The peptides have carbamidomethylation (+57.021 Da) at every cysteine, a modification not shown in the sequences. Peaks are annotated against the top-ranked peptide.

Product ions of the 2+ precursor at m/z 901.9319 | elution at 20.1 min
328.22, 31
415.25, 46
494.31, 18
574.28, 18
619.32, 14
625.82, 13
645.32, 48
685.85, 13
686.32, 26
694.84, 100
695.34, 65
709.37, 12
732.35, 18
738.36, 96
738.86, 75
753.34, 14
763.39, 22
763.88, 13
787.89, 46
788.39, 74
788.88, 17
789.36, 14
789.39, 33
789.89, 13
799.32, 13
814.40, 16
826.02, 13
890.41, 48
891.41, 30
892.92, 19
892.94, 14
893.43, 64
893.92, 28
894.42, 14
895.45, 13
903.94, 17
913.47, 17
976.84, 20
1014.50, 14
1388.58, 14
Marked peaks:
- 574.28: y(5)
- 645.32: y(6) +A
- 732.35: y(7) +S
- 789.39: y(8) +G
- 890.41: y(9) +T
- 1388.58: y(14)
- 694.84: y(14)++
- 738.36: y(15)++ +S
- 787.89: y(16)++ +V
- 328.22: b(3) +EVV
- 415.25: b(4) +S
- 814.40: b(8)
- 913.47: b(9) +V
- 1014.50: b(10) +T
- 685.85: y(14)-H2O++
- 494.31: b(5)-H2O
- 709.37: b(7)-H2O
- 892.92: prec-H2O++
- 891.41: y(9) M+1
Assignment: EVVSPSQSVTGSAGHTPY (0.99)
PTMs: none
Elemental formula: C77H119N21O29
Precursor error: +0.5 ppm
Cleavages seen: 9 of 17
Protein: Microtubule-associated protein 1B (MAP1B, P46821)
Location: 1319-1336
Organism: Homo sapiens
Order not fixed by the main ion series: E1-V2, P5-S8, G14-Y18

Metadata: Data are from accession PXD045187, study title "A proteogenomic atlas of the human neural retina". In terms of species, the sample is from Homo sapiens. Experimental condition: material: neural retina; clinical group: healthy (no visual impairment). enzyme=chymotrypsin. What were the spectra measured on? timsTOF Pro 2. Expect fragment mass errors of up to 0.5 m/z.